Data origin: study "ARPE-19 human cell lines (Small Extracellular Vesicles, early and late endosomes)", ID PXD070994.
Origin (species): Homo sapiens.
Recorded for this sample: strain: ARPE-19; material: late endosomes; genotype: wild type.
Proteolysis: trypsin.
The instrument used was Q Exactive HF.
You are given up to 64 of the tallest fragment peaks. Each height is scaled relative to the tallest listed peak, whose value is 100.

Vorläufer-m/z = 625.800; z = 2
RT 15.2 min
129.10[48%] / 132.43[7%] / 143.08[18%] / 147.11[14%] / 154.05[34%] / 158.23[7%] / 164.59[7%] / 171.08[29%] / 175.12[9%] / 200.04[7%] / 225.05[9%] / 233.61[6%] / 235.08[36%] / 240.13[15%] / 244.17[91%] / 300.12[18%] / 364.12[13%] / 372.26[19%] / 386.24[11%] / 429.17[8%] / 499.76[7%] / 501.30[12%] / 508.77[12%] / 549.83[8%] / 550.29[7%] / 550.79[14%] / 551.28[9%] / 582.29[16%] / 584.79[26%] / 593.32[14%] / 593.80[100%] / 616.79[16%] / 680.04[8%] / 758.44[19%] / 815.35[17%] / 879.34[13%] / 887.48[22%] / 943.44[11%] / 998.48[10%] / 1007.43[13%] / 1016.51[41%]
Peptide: SM[Oxidation]EEEKEKPK
Assignment confidence: confident, 99%
Runners-up: n/a
Modified residues: oxidation on M2
Monoisotopic mass: 1249.5860 Da
Backbone bonds with an ion: 8 of 9
Protein: Androgen-induced gene 1 protein (AIG1, Q9NVV5)
Precursor neutral mass: 1249.585 Da
Order not shown by the fragments: E5-K6
Labelled peaks: {"147.11": "y1", "244.17": "y2", "372.26": "y3", "501.30": "y4", "758.44": "y6", "887.48": "y7", "1016.51": "y8", "508.77": "y8 2+", "582.29": "y9 2+", "235.08": "b2", "364.12": "b3", "879.34": "b7", "1007.43": "b8", "129.10": "y1-H2O", "499.76": "y8-H2O 2+", "171.08": "b2-CH4SO", "300.12": "b3-CH4SO", "815.35": "b7-CH4SO", "943.44": "b8-CH4SO", "593.80": "precursor-CH4SO 2+", "616.79": "precursor-H2O 2+", "386.24": "KEK internal"}